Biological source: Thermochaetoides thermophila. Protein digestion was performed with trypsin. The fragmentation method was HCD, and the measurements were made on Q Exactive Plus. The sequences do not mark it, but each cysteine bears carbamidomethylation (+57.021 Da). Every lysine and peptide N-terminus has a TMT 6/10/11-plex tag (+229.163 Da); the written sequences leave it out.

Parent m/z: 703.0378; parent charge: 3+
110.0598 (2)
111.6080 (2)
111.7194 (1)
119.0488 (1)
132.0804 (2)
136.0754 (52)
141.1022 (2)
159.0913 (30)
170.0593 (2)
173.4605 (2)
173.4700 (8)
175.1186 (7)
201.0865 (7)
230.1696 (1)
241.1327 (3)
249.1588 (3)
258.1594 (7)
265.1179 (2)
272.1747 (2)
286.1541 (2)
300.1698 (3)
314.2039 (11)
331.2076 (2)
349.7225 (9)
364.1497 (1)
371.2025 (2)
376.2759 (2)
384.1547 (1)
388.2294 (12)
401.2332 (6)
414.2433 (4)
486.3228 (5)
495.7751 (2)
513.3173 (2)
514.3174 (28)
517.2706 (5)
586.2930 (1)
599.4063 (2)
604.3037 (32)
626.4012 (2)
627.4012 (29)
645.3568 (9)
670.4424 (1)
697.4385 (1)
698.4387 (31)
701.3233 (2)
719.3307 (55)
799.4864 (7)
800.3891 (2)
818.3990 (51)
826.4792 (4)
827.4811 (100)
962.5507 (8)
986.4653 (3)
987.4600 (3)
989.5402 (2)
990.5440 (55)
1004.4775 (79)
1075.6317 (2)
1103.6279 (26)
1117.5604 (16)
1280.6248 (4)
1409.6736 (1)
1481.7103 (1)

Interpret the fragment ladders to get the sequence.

The precursor at m/z 703.0378, charge 3+, has a neutral mass of 2106.092 Da.

y ladder from the C-terminus, baseline water + proton = 19.018:
y1 175.1186: +156.1008 = R
y(n) 331.2076: +156.0890 = maybe R, or G + V; order not shown
y(n) 388.2294: +57.0218 = G
y(n) 517.2706: +129.0412 = E
y(n) 604.3037: +87.0331 = S
y(n) 719.3307: +115.0270 = D
y(n) 818.3990: +99.0683 = V
y(n) 1004.4775: +186.0785 = W
y(n) 1117.5604: +113.0829 = L/I
y(n) 1280.6248: +163.0644 = Y
y(n) 1409.6736: +129.0488 = E
Going from the last y ion to the whole peptide (MH+): 697.43 = an unread stretch

b ladder as read from the N-terminus, with a proton (1.007) as the base:
b2 401.2332: +400.2259 = maybe G + N, after taking off the terminal +229.16; order not shown
b3 514.3174: +113.0842 = L/I
b4 627.4012: +113.0838 = L/I
b5 698.4387: +71.0375 = A
b6 827.4811: +129.0424 = E
b7 990.5440: +163.0629 = Y
b8 1103.6279: +113.0839 = L/I

Partial sequence: {400.2259}LLAEYLWVDSEG{156.0890}R. Each L may be isoleucine.

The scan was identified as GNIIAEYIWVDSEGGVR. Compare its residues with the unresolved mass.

400.2259 Da is (tmt)-GN, whose residues add up to 400.227.
156.0890 Da is GV, whose residues add up to 156.090.
Its calculated mass is 2106.095 Da, and the precursor gives 2106.092.

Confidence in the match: confident
Annotated peaks:
- 136.08: Imm-Y
- 159.09: Imm-W
- 175.12: y1
- 201.09: int. AE
- 230.17: tag ion
- 258.16: int. WV-CO
- 272.17: int. IW-CO
- 286.15: int. WV
- 300.17: int. IW
- 331.21: y3
- 364.15: int. AEY
- 371.20: y4-NH3
- 388.23: y4
- 401.23: b2
- 486.32: a3
- 514.32: b3
- 517.27: y5
- 586.29: y6-H2O
- 599.41: a4
- 604.30: y6
- 627.40: b4
- 670.44: a5
- 698.44: b5
- 701.32: y7-H2O
- 719.33: y7
- 799.49: a6
- 800.39: y8-H2O
- 818.40: y8
- 827.48: b6
- 962.55: a7
- 986.47: y9-H2O
- 987.46: y9-NH3
- 990.54: b7
- 1004.48: y9
- 1075.63: a8
- 1103.63: b8
- 1117.56: y10
- 1280.62: y11
- 1409.67: y12